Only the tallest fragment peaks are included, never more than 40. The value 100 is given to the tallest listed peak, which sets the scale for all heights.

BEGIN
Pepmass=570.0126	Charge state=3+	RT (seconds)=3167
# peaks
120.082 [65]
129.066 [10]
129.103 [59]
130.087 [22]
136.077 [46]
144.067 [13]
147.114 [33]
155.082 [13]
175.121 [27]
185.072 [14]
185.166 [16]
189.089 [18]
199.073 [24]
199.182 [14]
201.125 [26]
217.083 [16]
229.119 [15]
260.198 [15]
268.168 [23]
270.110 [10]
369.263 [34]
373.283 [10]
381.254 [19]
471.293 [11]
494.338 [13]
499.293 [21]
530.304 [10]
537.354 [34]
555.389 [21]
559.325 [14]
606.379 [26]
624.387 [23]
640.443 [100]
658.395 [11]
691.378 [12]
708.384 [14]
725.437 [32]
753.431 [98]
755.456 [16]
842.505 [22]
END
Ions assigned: y1 (147.114), y2 (260.198), y3 (373.283), y6 (640.443), y8 (842.505), b3 (369.263), b5 (537.354), b6 (624.387), b7 (753.431), y1-H2O (129.103), y1-NH3 (130.087), b6-H2O (606.379), a7 (725.437), int. PG (155.082), int. SE-CO (189.089), int. SE-H2O (199.073), int. LS (201.125), int. SE (217.083), int. PGL (268.168), int. DPG (270.110), int. VLPA (381.254), int. PGLLL (494.338)
Ranking:
- RVLPASELSDPGLLLK, 99%
Modified residues: none
Theoretical neutral mass: 1706.9931 Da
Error: +13.4 ppm
Intensity explained: 66%
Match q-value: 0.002
Measured neutral mass: 1707.016 Da
Specificity: one end was not made by the enzyme

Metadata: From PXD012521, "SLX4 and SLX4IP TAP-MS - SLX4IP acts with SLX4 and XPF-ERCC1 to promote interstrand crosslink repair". Species of origin: Homo sapiens. Sample details: strain: HEK293T; material: cells; genotype: stable expression of C-terminal SFB-tagged SLX4IP; treatment: untreated; extract: tandem affinity purification (streptavidin and S-protein beads). Enzyme used for proteolysis: trypsin. The instrument in this experiment was Q Exactive; ions were fragmented by HCD.